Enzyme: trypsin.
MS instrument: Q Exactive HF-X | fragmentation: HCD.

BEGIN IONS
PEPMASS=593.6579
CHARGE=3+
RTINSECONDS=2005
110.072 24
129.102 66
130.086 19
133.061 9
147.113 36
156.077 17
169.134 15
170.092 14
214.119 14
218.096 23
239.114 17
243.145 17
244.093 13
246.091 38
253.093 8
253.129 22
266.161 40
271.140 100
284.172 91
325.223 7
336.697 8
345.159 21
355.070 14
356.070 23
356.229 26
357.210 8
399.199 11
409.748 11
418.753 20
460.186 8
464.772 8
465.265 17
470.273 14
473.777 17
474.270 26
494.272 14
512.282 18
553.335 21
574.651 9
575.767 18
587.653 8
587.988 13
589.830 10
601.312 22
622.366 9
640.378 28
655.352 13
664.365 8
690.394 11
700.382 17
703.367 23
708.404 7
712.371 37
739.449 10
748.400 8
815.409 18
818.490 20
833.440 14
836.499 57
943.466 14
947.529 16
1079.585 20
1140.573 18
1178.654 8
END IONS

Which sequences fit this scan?
LK(+114.04)NMVDQPVKIDHK
Confidence: 99%

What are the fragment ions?
284.172 -> y2; 129.102 -> y1-H2O; 836.499 -> y7; 266.161 -> y2-H2O; 246.091 -> internal-NM; 712.371 -> y12(2+); 147.113 -> y1; 640.378 -> y5; 356.229 -> b2; 474.270 -> y8-NH3(2+); 110.072 -> immonium H; 218.096 -> internal-NM-CO; 703.367 -> y12-H2O(2+); 601.312 -> b4; 345.159 -> internal-NMV; 553.335 -> internal-PVKID; 418.753 -> y7(2+); 1079.585 -> y9; 818.490 -> y7-H2O; 130.086 -> y1-NH3; 815.409 -> b6; 512.282 -> y4; 473.777 -> y8-H2O(2+); 700.382 -> b5; 947.529 -> y8-NH3; 943.466 -> b7; 470.273 -> b3; 494.272 -> y4-H2O; 833.440 -> y13(2+); 244.093 -> internal-DQ; 655.352 -> y11(2+); 587.988 -> prec-NH3(3+); 399.199 -> y3; 409.748 -> y7-H2O(2+); 690.394 -> internal-PVKIDH; 589.830 -> y10(2+); 739.449 -> y6; 622.366 -> y5-H2O; 460.186 -> internal-NMVD; 748.400 -> b12(2+); 1178.654 -> y10; 587.653 -> prec-H2O(3+); 253.093 -> internal-DH; 325.223 -> internal-PVK

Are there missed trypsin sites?
Uncut after K10; total 1.

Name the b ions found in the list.
b2, b3, b4, b5, b6, b7 and b12.